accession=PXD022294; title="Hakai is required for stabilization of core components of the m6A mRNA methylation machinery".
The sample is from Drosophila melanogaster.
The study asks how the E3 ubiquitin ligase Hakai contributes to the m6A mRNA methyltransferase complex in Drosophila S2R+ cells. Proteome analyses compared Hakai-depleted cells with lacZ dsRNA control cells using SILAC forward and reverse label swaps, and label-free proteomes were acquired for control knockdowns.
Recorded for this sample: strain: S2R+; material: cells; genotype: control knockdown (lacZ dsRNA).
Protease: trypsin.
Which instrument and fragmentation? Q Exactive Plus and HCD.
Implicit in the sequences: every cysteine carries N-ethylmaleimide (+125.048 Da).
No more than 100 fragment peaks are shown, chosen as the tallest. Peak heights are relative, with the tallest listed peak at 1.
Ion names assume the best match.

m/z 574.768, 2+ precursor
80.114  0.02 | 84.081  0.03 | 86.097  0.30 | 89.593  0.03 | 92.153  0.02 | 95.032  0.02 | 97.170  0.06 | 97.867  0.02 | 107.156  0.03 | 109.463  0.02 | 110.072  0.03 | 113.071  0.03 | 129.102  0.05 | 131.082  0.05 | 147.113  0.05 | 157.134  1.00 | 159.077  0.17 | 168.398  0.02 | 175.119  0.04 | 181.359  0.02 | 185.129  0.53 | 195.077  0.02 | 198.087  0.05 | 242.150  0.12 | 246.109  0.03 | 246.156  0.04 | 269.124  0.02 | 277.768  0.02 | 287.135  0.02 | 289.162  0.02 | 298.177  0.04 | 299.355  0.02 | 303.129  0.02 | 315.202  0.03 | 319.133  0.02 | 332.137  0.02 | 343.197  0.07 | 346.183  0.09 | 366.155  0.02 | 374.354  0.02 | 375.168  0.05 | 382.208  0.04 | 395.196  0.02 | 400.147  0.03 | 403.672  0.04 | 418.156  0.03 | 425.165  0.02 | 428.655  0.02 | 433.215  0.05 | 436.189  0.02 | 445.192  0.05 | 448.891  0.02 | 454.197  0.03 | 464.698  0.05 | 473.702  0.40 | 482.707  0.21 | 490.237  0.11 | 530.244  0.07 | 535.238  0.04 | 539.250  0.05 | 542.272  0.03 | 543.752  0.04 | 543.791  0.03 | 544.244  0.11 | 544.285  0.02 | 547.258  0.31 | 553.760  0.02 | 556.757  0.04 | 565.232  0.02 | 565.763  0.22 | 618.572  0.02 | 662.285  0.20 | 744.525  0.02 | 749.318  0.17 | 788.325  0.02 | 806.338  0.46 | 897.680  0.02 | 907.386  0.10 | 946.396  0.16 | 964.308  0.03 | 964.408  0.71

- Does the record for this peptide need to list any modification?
  No, nothing to report.

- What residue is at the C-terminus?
  R = arginine.

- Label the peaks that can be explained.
  y(1) +R (175.119), y(3) +GG (289.162), y(4) +G (346.183), y(5) +S (433.215), y(6) +G (490.237), y(7) +G (547.258), y(8) +D (662.285), y(9) +S (749.318), y(10) +G (806.338), y(10)(2+) (403.672), y(11) +T (907.386), y(11)(2+) (454.197), y(12) +G (964.408), y(12)(2+) (482.707), y(13)(2+) +I (539.250), b(2) +AI (185.129), b(3) +G (242.150), b(4) +T (343.197), y(9)-H2O(2+) (366.155), y(10)-H2O (788.325), y(11)-H2O(2+) (445.192), y(12)-H2O (946.396), y(12)-H2O(2+) (473.702), y(13)-H2O(2+) (530.244), b(5)-H2O (382.208), a(2) (157.134), a(4) (315.202), parent-H2O(2+) (565.763), int(GT-CO) (131.082), int(GT) (159.077), int(TGS) (246.109), int(GTGS) (303.129), Imm-L/I (86.097)

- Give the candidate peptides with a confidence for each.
  AIGTGSDGGSGGGR, 0.99

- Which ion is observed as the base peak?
  The ion a(2) gives the peak at m/z 157.134; it corresponds to the first 2 residues (AI), charge 1+, minus CO.